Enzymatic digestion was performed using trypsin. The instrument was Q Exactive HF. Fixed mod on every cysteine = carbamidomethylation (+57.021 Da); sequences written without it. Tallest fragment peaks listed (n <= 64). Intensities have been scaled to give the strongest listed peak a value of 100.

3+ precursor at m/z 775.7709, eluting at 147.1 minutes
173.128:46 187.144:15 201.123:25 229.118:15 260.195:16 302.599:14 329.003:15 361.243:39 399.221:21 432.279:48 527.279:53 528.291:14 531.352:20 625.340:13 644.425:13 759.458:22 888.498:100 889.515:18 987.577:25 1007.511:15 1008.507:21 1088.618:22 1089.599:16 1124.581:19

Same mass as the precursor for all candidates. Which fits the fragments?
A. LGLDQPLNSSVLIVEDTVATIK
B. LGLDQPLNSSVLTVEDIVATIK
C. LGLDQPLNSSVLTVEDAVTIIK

Best fit: B
b and y ions matched to peaks: 8 for A, 12 for B and 10 for C.

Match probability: 0.99
Peak labels: y2 = 260.195, y3 = 361.243, y4 = 432.279, y5 = 531.352, y6 = 644.425, y7 = 759.458, y8 = 888.498, y9 = 987.577, y10 = 1088.618, b4 = 399.221, b5 = 527.279, b11 = 1124.581, b10-H2O = 1007.511, b10-NH3 = 1008.507, internal TV-CO = 173.128, internal TV = 201.123, internal LD = 229.118